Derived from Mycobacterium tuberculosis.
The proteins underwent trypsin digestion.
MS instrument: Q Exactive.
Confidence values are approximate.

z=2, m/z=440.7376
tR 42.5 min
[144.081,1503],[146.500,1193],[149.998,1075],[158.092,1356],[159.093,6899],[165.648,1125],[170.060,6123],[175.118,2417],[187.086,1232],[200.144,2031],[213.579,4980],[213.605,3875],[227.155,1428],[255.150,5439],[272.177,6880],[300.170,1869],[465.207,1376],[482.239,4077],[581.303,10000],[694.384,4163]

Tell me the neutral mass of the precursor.
With 1.00728 as the proton mass, (m/z − 1.00728) × 2 = 879.461 Da.

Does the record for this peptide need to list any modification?
No.

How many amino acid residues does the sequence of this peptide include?
Peptide length = 7 residues.

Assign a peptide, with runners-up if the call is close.
* WLVGYSR: 99%

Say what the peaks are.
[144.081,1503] none,[146.500,1193] none,[149.998,1075] none,[158.092,1356] y1-NH3+,[159.093,6899] imm W,[165.648,1125] none,[170.060,6123] none,[175.118,2417] y1+,[187.086,1232] none,[200.144,2031] none,[213.579,4980] none,[213.605,3875] none,[227.155,1428] none,[255.150,5439] none,[272.177,6880] a2+,[300.170,1869] b2+,[465.207,1376] y4-NH3+,[482.239,4077] y4+,[581.303,10000] y5+,[694.384,4163] y6+

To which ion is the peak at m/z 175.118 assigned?
At m/z 175.118: y1+, corresponding to the last residue (R), charge 1+.

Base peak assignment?
m/z 581.303: y5+, the last 5 residues (VGYSR), charge 1+.

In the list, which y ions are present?
y1, y4, y5 and y6.